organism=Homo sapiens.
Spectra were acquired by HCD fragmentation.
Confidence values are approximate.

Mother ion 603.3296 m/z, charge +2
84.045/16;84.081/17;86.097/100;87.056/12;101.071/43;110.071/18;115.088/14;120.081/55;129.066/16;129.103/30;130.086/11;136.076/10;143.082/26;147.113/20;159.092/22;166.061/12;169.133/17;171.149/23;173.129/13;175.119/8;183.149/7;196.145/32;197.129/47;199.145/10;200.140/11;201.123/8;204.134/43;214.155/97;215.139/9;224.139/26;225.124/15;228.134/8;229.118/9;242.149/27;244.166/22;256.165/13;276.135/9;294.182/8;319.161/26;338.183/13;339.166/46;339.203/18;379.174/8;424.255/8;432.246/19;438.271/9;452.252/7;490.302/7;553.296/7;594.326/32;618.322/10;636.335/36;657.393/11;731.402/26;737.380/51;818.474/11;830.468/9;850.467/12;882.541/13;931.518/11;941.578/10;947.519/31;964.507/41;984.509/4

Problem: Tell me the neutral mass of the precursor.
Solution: From (m/z − 1.00728) × 2 we get 1204.645 Da.

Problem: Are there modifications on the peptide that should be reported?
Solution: The answer is yes: deamidation on N9.

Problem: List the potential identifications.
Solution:
* QINLTGFLN(+0.98)GK: 0.99

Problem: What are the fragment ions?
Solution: 84.05 = immonium Q-NH3, 84.08 = immonium K-NH3, 86.10 = immonium L/I, 87.06 = immonium N, 101.07 = a1, 120.08 = immonium F, 129.10 = y1-H2O, 130.09 = y1-NH3, 147.11 = y1, 197.13 = internal LT-H2O, 200.14 = internal IN-CO, 201.12 = internal LN(+0.98)-CO, 204.13 = y2, 214.16 = a2, 215.14 = internal LT, 224.14 = b2-H2O, 225.12 = b2-NH3, 228.13 = internal IN, 229.12 = internal LN(+0.98), 242.15 = b2, 319.16 = y3, 338.18 = b3-H2O, 339.17 = b3-NH3, 432.25 = y4, 452.25 = b4-NH3, 553.30 = b5-NH3, 594.33 = prec-H2O 2+, 636.34 = y6, 737.38 = y7, 850.47 = y8, 964.51 = y9, 984.51 = b9-H2O

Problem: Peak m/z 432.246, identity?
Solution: The signal at m/z 432.246 corresponds to y4, namely the last 4 residues (LNGK), charge 1+.

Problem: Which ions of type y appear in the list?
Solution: y1, y2, y3, y4, y6, y7, y8 and y9.

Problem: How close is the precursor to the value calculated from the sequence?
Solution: Theoretical m/z = 603.3299, thus error = -0.4 ppm.

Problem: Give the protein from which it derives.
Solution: Serine/arginine repetitive matrix protein 1 (SRRM1, Q8IYB3), residues 86 to 96.